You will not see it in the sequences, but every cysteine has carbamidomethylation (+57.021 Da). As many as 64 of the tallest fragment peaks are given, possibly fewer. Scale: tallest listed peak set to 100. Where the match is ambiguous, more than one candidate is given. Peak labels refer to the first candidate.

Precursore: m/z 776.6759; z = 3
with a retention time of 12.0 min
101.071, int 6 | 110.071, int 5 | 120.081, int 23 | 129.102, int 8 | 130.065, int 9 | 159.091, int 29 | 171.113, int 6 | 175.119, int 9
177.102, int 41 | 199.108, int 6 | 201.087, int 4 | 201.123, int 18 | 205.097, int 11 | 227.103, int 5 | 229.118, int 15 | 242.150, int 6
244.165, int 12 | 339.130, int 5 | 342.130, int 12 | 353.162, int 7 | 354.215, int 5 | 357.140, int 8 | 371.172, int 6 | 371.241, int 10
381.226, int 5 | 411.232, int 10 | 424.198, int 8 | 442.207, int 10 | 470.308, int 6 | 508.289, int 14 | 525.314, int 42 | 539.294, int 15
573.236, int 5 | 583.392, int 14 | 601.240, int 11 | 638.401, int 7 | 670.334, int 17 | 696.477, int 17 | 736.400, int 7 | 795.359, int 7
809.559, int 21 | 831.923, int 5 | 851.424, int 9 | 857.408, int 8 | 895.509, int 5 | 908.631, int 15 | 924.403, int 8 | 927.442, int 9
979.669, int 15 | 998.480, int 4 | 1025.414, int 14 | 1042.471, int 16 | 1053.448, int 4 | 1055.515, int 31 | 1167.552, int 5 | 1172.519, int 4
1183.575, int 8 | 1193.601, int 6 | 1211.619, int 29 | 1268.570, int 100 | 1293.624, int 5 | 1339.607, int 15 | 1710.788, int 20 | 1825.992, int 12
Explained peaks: 244.17 y2 +PK, 381.23 y3 +H, 539.29 y5 +GT, 670.33 y6 +M, 927.44 y8 +AW, 1042.47 y9 +D, 1268.57 y11 +PE, 1339.61 y12 +A, 205.10 b2 +GF, 129.10 y1-H2O, 601.24 b8-H2O, 177.10 a2, 342.13 internal PED, 353.16 internal PSW-H2O, 371.17 internal PSW, 442.21 internal APSW, 110.07 imm(H), 120.08 imm(F), 159.09 imm(W)
Top hit: GFGDGGGAPSWAPEDAWMGTHPK
Probability: 90%
Not ruled out: none in contention
Formula: C104H142N28O32S
Mass error: -0.3 ppm
Matched intensity: 42%
Order not shown by the fragments: G1-F2, G3-W11, P13-E14, A16-W17, G19-T20, P22-K23
Probably co-isolated: QSASMTSDNADDKAVIILVPVR, 3+, precursor 777.41. Ions: 175.12 y1, 371.24 y3, 470.31 y4, 583.39 y5, 696.48 y6, 809.56 y7, 908.63 y8, 979.67 y9, 1825.99 y17

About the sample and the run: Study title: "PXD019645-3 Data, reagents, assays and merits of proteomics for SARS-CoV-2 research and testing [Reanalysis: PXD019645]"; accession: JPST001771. Recorded for this sample: material: cells. Proteolysis: trypsin. The mass spectrometer used for acquisition was Orbitrap Fusion Lumos.